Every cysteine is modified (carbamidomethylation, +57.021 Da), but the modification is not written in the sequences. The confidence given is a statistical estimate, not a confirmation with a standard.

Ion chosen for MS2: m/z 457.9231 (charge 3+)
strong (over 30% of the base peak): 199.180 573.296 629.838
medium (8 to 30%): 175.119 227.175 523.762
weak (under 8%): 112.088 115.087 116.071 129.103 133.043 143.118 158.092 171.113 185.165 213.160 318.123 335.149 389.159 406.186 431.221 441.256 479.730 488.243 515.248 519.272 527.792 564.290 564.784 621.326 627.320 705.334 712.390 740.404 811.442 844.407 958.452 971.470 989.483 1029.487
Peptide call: ILVANRGEIACR (confident)
PTMs: only the fixed ones | Theoretical neutral mass: 1370.7453 Da | Precursor error: +1.6 ppm | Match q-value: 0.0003 | Source protein: Propionyl-CoA carboxylase alpha chain, mitochondrial (PCCA, P05165) | Species: Homo sapiens | Precursor neutral mass: 1370.747 Da
Fragment matches: 175.119 (y1) | 335.149 (y2) | 406.186 (y3) | 519.272 (y4) | 705.334 (y6) | 431.221 (y7(2+)) | 488.243 (y8(2+)) | 523.762 (y9(2+)) | 573.296 (y10(2+)) | 629.838 (y11(2+)) | 227.175 (b2) | 158.092 (y1-17) | 318.123 (y2-17) | 389.159 (y3-17) | 844.407 (y7-17) | 958.452 (y8-17) | 479.730 (y8-17(2+)) | 1029.487 (y9-17) | 515.248 (y9-17(2+)) | 564.290 (y10-18(2+)) | 564.784 (y10-17(2+)) | 621.326 (y11-17(2+)) | 199.180 (a2) | 143.118 (int(VA-28)) | 171.113 (int(VA)) | 185.165 (int(LV-28)) | 213.160 (int(LV)) | 441.256 (int(VANR)) | 112.088 (immonium R-17) | 133.043 (immonium C(cam))

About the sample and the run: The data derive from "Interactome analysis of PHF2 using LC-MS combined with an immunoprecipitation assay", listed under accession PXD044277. The sample material stems from Homo sapiens. Recorded for this sample: strain: HepG2; material: cells; genotype: overexpression of Flag/SBP-tagged PHF2; extract: streptavidin affinity pull-down; treatment: bait: Flag/SBP-PHF2. Proteolysis was carried out with trypsin. Fragment spectra were generated by HCD and measured on Q Exactive.